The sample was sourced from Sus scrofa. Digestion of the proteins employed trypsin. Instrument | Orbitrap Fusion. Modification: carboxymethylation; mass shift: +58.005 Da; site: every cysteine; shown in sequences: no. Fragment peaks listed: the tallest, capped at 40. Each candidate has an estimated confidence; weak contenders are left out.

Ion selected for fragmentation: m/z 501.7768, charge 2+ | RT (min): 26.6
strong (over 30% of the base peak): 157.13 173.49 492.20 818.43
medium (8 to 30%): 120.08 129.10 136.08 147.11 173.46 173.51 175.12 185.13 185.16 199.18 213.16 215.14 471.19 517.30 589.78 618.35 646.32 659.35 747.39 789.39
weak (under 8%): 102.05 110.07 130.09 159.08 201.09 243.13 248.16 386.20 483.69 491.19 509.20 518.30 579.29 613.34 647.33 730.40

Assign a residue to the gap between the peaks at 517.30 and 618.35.
The distance between the peaks is 101.05, which fits the residue mass of threonine (T), 101.05.

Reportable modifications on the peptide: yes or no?
No, none.

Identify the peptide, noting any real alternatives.
ALAETLQEK
Probability: 99%
Competing matches: none close

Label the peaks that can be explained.
157.13 a2 | 818.43 y7 | 185.13 b2 | 618.35 y5 | 747.39 y6 | 129.10 y1-H2O | 147.11 y1 | 517.30 y4 | 386.20 y3-H2O | 102.05 imm(E) | 130.09 y1-NH3

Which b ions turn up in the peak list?
b2.

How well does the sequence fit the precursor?
The theoretical value, m/z 501.7769, yields a relative error of -0.3 ppm.